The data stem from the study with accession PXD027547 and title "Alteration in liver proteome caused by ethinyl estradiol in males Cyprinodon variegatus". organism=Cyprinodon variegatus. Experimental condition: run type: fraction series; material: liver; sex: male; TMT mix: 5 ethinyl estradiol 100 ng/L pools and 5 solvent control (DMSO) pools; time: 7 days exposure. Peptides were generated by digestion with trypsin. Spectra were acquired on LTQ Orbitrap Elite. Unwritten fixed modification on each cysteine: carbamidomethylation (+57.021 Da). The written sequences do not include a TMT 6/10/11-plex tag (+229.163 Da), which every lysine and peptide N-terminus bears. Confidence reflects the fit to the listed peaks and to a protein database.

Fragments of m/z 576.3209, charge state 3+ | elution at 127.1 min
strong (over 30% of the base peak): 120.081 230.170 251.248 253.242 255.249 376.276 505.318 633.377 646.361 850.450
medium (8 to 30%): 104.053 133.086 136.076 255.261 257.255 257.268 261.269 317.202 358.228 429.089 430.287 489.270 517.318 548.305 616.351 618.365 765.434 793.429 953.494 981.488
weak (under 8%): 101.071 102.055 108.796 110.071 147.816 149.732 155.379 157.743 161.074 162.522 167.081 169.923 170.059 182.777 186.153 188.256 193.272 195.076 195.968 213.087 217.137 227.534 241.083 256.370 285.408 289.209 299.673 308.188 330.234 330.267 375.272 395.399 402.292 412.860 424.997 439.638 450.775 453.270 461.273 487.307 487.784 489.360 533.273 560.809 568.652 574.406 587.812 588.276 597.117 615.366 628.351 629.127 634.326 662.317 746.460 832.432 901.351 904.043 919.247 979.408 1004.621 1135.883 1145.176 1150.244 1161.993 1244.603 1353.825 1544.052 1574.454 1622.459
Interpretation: SLSEFGMIQEK
Estimated confidence: 99%
Modified residues: only the fixed ones
Chemical formula: C71[13C]8H129N15[15N]2O23S
Backbone bonds with an ion: 10 of 10
From protein: Acyl-CoA dehydrogenase family, member 9 (A0A3Q2FE25)
Protein's organism: Cyprinodon variegatus
Order taken from the database: none
Fragment ions:
m/z 850.450: b6+
m/z 646.361: b4+
m/z 633.377: y3+
m/z 376.276: y1+
m/z 230.170: intact tag
m/z 505.318: y2+
m/z 120.081: Imm-F
m/z 104.053: Imm-M
m/z 981.488: b7+
m/z 793.429: b5+
m/z 616.351: y3-NH3+
m/z 517.318: b3+
m/z 953.494: a7+
m/z 430.287: b2+
m/z 618.365: a4+
m/z 765.434: a5+
m/z 317.202: b1+
m/z 746.460: y4+
m/z 402.292: a2+
m/z 487.307: y2-H2O+
m/z 308.188: y3-H2O++
m/z 102.055: Imm-E
m/z 615.366: y3-H2O+
m/z 628.351: b4-H2O+
m/z 101.071: Imm-Q
m/z 289.209: a1+